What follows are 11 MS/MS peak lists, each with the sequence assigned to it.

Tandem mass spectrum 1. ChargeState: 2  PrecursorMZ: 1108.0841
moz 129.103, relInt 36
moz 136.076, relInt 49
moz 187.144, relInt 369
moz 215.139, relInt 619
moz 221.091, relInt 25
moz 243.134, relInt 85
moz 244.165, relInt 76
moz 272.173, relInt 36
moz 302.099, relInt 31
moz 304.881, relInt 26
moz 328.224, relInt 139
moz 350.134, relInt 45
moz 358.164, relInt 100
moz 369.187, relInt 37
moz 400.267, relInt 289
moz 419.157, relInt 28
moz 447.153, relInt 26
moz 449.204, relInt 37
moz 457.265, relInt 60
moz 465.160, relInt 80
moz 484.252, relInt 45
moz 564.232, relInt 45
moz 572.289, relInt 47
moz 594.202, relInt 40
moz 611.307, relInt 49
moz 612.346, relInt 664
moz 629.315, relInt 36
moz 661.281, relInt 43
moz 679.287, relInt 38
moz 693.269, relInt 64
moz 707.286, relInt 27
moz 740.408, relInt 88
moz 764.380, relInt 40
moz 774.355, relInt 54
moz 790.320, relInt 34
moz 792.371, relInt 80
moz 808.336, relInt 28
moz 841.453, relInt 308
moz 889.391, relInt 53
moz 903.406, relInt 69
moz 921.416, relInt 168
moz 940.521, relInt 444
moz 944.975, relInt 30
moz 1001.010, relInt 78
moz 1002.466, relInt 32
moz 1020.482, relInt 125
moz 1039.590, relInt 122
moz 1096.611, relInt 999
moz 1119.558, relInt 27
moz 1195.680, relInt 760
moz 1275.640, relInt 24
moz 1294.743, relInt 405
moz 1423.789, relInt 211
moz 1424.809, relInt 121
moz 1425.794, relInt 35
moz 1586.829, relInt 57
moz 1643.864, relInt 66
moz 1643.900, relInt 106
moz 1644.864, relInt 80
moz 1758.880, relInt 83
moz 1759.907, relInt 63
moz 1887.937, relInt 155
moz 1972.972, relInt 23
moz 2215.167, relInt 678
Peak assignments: 244.165 -> y2 +PK | 400.267 -> y3 +R | 612.346 -> y5 +PD | 740.408 -> y6 +Q | 841.453 -> y7 +T | 940.521 -> y8 +V | 1039.590 -> y9 +V | 1096.611 -> y10 +G | 1195.680 -> y11 +V | 1294.743 -> y12 +V | 1423.789 -> y13 +E | 1586.829 -> y14 +Y | 1643.864 -> y15 +G | 1758.880 -> y16 +D | 1887.937 -> y17 +E | 1001.010 -> y18(2+) +I | 215.139 -> b2 +TL | 328.224 -> b3 +I | 457.265 -> b4 +E | 572.289 -> b5 +D | 629.315 -> b6 +G | 792.371 -> b7 +Y | 921.416 -> b8 +E | 1020.482 -> b9 +V | 1119.558 -> b10 +V | 1275.640 -> b12 +GV | 129.103 -> y1-18 | 611.307 -> b6-18 | 774.355 -> b7-18 | 903.406 -> b8-18 | 1002.466 -> b9-18 | 187.144 -> a2 | 764.380 -> a7 | 2215.167 -> parent | 221.091 -> GY internal | 243.134 -> IE internal | 302.099 -> EDG internal | 350.134 -> GYE internal | 369.187 -> PDR internal | 449.204 -> GYEV internal | 465.160 -> EDGY internal | 136.076 -> Imm-Y | 1644.864 -> y15 M+1
First choice: TLIEDGYEVVGVVTQPDRPK 99%
Cleavages seen: 16 of 19; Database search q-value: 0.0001; Protein's organism: Bacillus subtilis; Order taken from the database: T1-L2, P16-D17, P19-K20

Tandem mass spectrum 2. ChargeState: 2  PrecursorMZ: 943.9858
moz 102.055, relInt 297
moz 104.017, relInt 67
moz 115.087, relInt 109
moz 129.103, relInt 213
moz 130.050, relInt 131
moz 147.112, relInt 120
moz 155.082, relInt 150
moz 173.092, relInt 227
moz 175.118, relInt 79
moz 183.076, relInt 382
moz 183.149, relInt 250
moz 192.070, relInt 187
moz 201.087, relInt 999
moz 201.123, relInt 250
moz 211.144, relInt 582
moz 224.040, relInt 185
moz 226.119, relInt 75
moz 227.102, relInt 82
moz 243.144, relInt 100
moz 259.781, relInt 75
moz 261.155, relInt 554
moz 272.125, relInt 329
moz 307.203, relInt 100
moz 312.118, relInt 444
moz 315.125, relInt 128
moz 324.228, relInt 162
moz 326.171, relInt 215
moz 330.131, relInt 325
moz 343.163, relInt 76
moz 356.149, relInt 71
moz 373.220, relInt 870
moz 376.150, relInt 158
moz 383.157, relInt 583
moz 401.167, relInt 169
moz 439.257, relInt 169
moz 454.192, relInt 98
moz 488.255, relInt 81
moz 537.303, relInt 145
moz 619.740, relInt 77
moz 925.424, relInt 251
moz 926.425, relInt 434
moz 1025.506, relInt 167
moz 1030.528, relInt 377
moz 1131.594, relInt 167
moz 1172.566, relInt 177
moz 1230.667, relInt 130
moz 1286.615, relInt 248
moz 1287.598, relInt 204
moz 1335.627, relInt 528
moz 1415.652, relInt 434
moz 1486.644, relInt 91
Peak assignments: 175.118 -> y1 +R | 373.220 -> y3 +PT | 1030.528 -> y10 | 1335.627 -> y13 +SSM | 326.171 -> b3 +DIP | 439.257 -> b4 +L | 201.123 -> a2 | 324.228 -> IPL internal
First choice: DIPLISSMGAANKTDPTR 90%
Cleavages seen: 6 of 17; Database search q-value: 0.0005; Protein's organism: Bacillus subtilis; Order taken from the database: D1-P3, S6-M8, G9-D15, P16-T17

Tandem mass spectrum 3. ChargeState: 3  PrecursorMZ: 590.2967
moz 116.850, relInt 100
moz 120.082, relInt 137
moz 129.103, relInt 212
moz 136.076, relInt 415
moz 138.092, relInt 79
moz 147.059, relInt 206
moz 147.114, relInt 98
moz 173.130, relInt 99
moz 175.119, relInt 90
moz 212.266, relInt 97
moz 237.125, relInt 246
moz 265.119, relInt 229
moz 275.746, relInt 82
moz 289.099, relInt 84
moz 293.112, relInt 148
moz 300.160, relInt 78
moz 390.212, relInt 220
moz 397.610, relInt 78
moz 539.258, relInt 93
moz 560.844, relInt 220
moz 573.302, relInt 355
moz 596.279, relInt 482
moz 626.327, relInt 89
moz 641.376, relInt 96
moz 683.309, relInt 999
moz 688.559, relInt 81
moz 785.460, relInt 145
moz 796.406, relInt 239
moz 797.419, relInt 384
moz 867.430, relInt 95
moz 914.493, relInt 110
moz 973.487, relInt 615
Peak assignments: 175.119 -> y1 +R | 539.258 -> y5 | 596.279 -> y6 +G | 683.309 -> y7 +S | 796.406 -> y8 +I | 867.430 -> y9 +A | 641.376 -> b7 | 973.487 -> b10 +SC[+71.0371]A | 136.076 -> Imm-Y
First choice: RISIGGGSC[+71.0371]AISGGYGSR 90%

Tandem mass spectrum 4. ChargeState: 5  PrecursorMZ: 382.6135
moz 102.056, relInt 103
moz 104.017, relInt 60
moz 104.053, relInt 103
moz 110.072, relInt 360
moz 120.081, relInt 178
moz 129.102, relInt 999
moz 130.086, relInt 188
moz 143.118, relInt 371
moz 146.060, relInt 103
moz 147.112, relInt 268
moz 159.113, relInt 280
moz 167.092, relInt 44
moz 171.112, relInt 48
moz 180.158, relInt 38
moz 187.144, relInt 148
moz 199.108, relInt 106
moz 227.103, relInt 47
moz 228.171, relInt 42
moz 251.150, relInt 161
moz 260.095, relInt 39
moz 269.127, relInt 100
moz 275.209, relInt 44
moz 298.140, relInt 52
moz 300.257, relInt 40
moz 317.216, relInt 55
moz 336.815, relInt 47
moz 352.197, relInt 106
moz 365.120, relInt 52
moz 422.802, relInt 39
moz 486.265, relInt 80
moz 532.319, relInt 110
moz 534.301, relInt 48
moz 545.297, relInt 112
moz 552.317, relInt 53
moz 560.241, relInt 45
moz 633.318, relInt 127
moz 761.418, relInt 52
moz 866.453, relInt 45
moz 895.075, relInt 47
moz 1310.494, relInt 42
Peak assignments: 147.112 -> y1 +K | 275.209 -> y2 +K | 633.318 -> y5 +DEN | 761.418 -> y6 +K | 352.197 -> b3 +TLH | 552.317 -> b5 +IS | 129.102 -> y1-18 | 130.086 -> y1-17 | 534.301 -> b5-18 | 187.144 -> a2 | 298.140 -> PEA internal | 102.056 -> Imm-E | 110.072 -> Imm-H
First choice: TLHISVTPEAVKDENKK 90%
Cleavages seen: 6 of 16; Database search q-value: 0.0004; Protein's organism: Bacillus subtilis; Order taken from the database: T1-H3, I4-S5, V6-V11, D13-N15

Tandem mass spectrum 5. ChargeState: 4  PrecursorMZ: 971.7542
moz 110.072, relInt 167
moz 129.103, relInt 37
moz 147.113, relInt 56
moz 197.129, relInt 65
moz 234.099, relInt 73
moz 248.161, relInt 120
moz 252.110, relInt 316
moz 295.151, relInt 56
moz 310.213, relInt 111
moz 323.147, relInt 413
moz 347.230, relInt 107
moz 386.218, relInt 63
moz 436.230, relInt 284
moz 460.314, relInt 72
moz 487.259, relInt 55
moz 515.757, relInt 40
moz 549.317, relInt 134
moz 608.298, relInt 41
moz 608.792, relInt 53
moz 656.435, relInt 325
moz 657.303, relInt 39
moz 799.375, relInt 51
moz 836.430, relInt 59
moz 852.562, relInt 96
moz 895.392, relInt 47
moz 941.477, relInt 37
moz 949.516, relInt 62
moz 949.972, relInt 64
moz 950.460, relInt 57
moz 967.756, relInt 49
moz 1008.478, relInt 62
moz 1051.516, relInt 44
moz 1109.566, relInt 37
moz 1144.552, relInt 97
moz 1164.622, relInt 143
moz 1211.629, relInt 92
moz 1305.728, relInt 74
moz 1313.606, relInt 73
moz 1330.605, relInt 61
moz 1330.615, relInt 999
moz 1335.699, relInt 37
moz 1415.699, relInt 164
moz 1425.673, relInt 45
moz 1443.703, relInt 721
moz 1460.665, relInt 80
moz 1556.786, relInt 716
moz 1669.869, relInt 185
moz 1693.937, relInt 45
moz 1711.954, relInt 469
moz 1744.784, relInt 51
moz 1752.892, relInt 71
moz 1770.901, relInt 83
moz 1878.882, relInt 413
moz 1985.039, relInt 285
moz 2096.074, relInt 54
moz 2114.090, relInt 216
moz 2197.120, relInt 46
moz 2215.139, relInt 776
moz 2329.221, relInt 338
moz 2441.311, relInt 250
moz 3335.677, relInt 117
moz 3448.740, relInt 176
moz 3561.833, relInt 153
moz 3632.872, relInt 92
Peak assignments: 147.113 -> y1 +K | 248.161 -> y2 +T | 347.230 -> y3 +V | 460.314 -> y4 +I | 656.435 -> y6 +PV | 852.562 -> y8 +PV | 1711.954 -> y16 | 949.516 -> y18(2+) +GE | 1985.039 -> y19 +S | 2114.090 -> y20 +E | 2215.139 -> y21 +T | 1164.622 -> y22(2+) +I | 2441.311 -> y23 +L | 3335.677 -> y32 | 3561.833 -> y34 +II | 3632.872 -> y35 +A | 1211.629 -> y35(3+) | 252.110 -> b3 +GGH | 323.147 -> b4 +A | 436.230 -> b5 +I | 549.317 -> b6 +I | 836.430 -> b9 +TAD | 515.757 -> b11(2+) +HG | 1144.552 -> b12 +N | 608.298 -> b13(2+) +A | 1330.615 -> b14 +D | 1443.703 -> b15 +I | 1556.786 -> b16 +L | 1669.869 -> b17 +I | 1770.901 -> b18 +T | 129.103 -> y1-18 | 1693.937 -> y16-18 | 2096.074 -> y20-18 | 2197.120 -> y21-18 | 234.099 -> b3-18 | 657.303 -> b14-17(2+) | 1752.892 -> b18-18 | 941.477 -> b19-18(2+) | 295.151 -> a4 | 1415.699 -> a15 | 197.129 -> PV internal | 310.213 -> PVI internal | 110.072 -> Imm-H
First choice: GGHAIITADHGNADILITESGEPHTAHTTNPVPVIVTK 99%
Cleavages seen: 22 of 37; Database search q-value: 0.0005; Protein's organism: Bacillus subtilis; Order taken from the database: G1-H3, T7-D9, H10-G11, G21-E22, P23-N30, P31-V32, P33-V34

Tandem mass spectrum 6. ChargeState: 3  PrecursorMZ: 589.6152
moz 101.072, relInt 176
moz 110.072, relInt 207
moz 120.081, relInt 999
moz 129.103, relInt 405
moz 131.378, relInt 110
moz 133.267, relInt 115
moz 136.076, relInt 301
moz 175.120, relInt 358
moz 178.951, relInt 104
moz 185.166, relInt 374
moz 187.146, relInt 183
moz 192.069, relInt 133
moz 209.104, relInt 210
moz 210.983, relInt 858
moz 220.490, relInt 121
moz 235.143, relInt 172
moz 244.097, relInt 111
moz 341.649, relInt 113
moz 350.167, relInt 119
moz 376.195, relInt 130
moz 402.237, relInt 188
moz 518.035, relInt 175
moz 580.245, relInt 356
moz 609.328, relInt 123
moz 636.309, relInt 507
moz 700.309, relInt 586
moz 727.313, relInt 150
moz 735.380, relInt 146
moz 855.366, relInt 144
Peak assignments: 175.120 -> y1 +R | 700.309 -> y6 | 209.104 -> b2 +AH | 580.245 -> b5 +QDQ | 727.313 -> b6 +F | 855.366 -> b7 +Q | 636.309 -> y6-64 | 341.649 -> y6-18(2+) | 735.380 -> y7-64 | 101.072 -> Imm-Q | 110.072 -> Imm-H | 120.081 -> Imm-F
First choice: AHQDQFQLVSM(ox)SFGR 90%
Cleavages seen: 6 of 14; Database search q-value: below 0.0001; Protein's organism: Bacillus subtilis; Order taken from the database: A1-H2, Q3-Q5, L8-V9, S10-G14

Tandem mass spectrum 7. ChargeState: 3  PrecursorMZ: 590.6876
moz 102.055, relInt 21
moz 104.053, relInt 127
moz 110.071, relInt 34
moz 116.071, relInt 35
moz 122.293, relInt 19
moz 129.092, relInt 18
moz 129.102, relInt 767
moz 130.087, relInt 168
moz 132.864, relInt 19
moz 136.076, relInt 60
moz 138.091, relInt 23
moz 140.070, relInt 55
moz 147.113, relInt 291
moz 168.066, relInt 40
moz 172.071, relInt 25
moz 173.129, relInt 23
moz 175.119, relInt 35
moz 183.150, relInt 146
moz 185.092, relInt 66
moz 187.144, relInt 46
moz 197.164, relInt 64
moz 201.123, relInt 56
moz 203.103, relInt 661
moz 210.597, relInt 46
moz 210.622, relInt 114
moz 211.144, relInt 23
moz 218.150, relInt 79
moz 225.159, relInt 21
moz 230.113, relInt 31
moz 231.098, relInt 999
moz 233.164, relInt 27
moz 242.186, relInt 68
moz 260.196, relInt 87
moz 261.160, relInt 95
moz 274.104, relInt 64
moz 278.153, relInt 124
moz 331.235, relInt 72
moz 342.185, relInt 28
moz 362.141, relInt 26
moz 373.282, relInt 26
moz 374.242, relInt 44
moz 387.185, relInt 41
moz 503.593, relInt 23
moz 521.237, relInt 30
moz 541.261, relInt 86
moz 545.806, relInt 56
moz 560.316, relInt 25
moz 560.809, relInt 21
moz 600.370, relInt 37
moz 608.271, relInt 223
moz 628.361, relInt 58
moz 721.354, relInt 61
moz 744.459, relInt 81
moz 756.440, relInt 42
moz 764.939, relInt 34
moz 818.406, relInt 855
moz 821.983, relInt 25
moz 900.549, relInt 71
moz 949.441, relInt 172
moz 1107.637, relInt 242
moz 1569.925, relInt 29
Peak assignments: 147.113 -> y1 +K | 260.196 -> y2 +I | 373.282 -> y3 +L | 187.144 -> y3(2+) | 744.459 -> y7 | 900.549 -> y9 +GV | 764.939 -> y15(2+) | 242.186 -> b2 +KL | 628.361 -> b6 | 129.102 -> y1-18 | 130.087 -> y1-17 | 225.159 -> b2-17 | 600.370 -> a6 | 102.055 -> Imm-E
First choice: KLSEGIKNGVGNSILIK 90%
Cleavages seen: 7 of 16; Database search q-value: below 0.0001; Protein's organism: Bacillus subtilis; Order taken from the database: K1-L2, S3-I6, K7-N8, G9-V10, G11-I14

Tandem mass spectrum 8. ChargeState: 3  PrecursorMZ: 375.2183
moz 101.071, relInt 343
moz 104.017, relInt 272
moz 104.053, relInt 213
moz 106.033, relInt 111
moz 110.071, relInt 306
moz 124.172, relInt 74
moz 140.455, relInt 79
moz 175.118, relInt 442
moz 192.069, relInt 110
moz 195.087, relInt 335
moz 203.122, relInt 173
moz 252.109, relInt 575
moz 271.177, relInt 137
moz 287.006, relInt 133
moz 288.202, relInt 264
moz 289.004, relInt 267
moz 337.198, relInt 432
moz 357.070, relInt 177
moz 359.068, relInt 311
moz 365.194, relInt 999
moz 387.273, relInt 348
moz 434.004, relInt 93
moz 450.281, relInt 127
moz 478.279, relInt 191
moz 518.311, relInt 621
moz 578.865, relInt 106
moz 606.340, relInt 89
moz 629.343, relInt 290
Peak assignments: 175.118 -> y1 +R | 288.202 -> y2 +L | 387.273 -> y3 +V | 518.311 -> y4 +M | 195.087 -> b2 +HG | 252.109 -> b3 +G | 365.194 -> b4 +I | 478.279 -> b5 +L | 606.340 -> b6 +Q | 271.177 -> y2-17 | 629.343 -> y5-17 | 337.198 -> a4 | 450.281 -> a5 | 101.071 -> Imm-Q | 104.053 -> Imm-M | 110.071 -> Imm-H
First choice: HGGILQMVLR 99%
Cleavages seen: 8 of 9; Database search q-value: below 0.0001; Protein's organism: Bacillus subtilis; Order taken from the database: H1-G2

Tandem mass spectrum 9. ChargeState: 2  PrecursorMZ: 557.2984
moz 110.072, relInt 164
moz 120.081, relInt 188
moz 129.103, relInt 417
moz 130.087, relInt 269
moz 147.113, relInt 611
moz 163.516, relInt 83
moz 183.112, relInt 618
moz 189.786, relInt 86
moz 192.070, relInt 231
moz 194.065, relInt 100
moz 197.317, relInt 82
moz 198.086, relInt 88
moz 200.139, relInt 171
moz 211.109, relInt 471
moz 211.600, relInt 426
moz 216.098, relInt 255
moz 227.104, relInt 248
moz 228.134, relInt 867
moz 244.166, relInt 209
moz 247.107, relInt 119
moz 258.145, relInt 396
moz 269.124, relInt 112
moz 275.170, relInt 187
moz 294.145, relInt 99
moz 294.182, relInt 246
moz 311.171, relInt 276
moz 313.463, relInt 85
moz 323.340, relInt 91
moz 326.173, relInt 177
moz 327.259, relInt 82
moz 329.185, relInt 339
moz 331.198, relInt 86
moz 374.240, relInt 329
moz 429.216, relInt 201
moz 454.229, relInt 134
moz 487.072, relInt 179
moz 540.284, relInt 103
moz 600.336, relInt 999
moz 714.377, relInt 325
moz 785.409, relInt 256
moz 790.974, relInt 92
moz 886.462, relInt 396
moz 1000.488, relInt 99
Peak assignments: 147.113 -> y1 +K | 275.170 -> y2 +Q | 374.240 -> y3 +V | 600.336 -> y5 +PE | 714.377 -> y6 +N | 785.409 -> y7 +A | 886.462 -> y8 +T | 228.134 -> b2 +LN | 329.185 -> b3 +T | 129.103 -> y1-18 | 130.087 -> y1-17 | 258.145 -> y2-17 | 211.109 -> b2-17 | 311.171 -> b3-18 | 200.139 -> a2 | 198.086 -> NT-18 internal | 216.098 -> NT internal | 227.104 -> PE internal | 326.173 -> PEV internal | 454.229 -> PEVQ internal
First choice: LNTANPEVQK 99%
Cleavages seen: 7 of 9; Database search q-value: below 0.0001; Order taken from the database: L1-N2, P6-E7

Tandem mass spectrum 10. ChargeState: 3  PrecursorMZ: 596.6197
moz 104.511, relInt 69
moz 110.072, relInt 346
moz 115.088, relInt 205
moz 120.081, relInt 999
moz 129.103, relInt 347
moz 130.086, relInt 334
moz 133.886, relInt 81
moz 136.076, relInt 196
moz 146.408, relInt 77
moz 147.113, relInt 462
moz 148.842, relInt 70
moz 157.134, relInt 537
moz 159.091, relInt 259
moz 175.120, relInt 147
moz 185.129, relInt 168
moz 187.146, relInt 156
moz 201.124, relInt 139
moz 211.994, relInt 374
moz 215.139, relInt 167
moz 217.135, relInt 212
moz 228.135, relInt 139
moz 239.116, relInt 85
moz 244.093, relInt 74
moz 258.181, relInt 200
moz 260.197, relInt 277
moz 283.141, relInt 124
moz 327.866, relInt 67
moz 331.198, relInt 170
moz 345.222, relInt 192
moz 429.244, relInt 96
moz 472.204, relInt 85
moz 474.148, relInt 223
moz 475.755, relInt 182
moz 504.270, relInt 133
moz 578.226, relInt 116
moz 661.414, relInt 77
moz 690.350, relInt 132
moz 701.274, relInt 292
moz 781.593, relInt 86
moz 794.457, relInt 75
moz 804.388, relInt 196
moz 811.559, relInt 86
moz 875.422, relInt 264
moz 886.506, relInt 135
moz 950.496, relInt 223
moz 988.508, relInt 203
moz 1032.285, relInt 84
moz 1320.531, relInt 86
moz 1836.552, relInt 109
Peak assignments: 147.113 -> y1 +K | 260.197 -> y2 +I | 504.270 -> y4 +ED | 690.350 -> y5 +W | 804.388 -> y6 +N | 875.422 -> y7 +A | 988.508 -> y8 +L | 228.135 -> b2 +VQ | 472.204 -> b4 +DE | 701.274 -> b6 +ND | 129.103 -> y1-18 | 130.086 -> y1-17 | 474.148 -> DEND internal | 159.091 -> Imm-W
First choice: VQDENDVLANWEDIK 99%
Cleavages seen: 10 of 14; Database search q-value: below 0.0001; Protein's organism: Bacillus subtilis; Order taken from the database: V1-Q2, D3-E4, N5-D6, E12-D13

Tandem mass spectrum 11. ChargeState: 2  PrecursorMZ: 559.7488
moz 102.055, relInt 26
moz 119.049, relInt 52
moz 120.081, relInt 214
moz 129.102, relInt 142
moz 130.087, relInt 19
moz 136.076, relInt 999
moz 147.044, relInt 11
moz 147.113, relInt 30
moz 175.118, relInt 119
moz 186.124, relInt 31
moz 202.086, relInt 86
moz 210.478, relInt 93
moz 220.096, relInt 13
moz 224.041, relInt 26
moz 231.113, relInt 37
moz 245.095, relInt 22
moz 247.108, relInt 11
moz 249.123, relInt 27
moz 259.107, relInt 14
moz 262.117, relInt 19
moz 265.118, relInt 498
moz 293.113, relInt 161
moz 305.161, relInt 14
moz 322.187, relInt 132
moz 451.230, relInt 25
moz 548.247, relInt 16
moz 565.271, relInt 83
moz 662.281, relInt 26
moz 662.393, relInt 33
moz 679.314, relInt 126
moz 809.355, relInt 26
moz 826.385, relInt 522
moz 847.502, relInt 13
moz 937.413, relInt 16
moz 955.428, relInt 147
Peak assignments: 175.118 -> y1 +R | 322.187 -> y2 +F | 451.230 -> y3 +E | 565.271 -> y4 +N | 679.314 -> y5 +N | 826.385 -> y6 +F | 955.428 -> y7 +E | 293.113 -> b2 +YE | 305.161 -> y2-17 | 548.247 -> y4-17 | 662.281 -> y5-17 | 809.355 -> y6-17 | 937.413 -> y7-18 | 265.118 -> a2 | 262.117 -> FN internal | 102.055 -> Imm-E | 120.081 -> Imm-F | 136.076 -> Imm-Y
First choice: YEFNNEFR 99%
Cleavages seen: 7 of 7; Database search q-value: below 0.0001; Protein's organism: Bacillus subtilis; Order taken from the database: none

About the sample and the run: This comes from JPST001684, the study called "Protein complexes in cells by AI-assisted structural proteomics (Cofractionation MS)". Origin (species): Bacillus subtilis subsp. subtilis str. 168. Proteins were cut into peptides with trypsin. The instrument in this experiment was Q Exactive.